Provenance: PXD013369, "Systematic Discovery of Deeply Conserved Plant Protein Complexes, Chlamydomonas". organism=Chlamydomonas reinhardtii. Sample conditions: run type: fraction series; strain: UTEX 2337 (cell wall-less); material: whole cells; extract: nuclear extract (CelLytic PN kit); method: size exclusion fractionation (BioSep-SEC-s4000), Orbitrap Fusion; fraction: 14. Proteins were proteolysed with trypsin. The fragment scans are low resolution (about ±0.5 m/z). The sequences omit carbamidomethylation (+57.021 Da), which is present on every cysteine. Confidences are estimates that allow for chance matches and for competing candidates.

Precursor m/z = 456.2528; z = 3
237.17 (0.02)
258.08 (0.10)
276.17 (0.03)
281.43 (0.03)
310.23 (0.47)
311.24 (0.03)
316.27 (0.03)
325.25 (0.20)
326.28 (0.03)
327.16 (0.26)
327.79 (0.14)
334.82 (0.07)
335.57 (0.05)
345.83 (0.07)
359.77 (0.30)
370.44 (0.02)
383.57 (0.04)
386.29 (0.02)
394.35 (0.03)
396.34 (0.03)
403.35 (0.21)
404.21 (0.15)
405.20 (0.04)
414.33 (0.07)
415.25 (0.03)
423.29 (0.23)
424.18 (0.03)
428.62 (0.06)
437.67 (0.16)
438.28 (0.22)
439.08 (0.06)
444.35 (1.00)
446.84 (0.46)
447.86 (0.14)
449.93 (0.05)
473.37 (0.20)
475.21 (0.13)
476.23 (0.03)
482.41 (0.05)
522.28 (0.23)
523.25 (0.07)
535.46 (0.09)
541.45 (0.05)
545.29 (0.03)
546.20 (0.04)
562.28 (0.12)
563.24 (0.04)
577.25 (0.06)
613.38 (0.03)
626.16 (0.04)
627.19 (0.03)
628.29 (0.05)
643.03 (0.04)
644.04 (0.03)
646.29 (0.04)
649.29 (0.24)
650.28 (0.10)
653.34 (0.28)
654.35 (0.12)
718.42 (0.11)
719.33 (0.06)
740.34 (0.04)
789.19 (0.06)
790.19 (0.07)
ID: HTLGLPVSSAQTR
Est. probability: 0.99
Modified residues: none
Molecular formula: C58H99N19O19
Precursor mass error: +0.1 ppm
Protein match: Uncharacterized protein (CHLRE_16g674350v5, A8J3J1)
Neutral mass: 1365.737 Da
Residues whose order the peaks leave open: H1-L5, T12-R13
Assignments:
mz,ion
258.08,y2-H2O
276.17,y2
310.23,b6^2
325.25,y6^2
359.77,b7^2
403.35,b8^2
404.21,y3
405.20,y3+i
423.29,y8^2
446.84,b9^2
473.37,b10-H2O^2
475.21,y4
476.23,y4+i
522.28,b5
523.25,b5+i
545.29,y5-NH3
562.28,y5
563.24,y5+i
649.29,y6
650.28,y6+i
718.42,b7
719.33,b7+i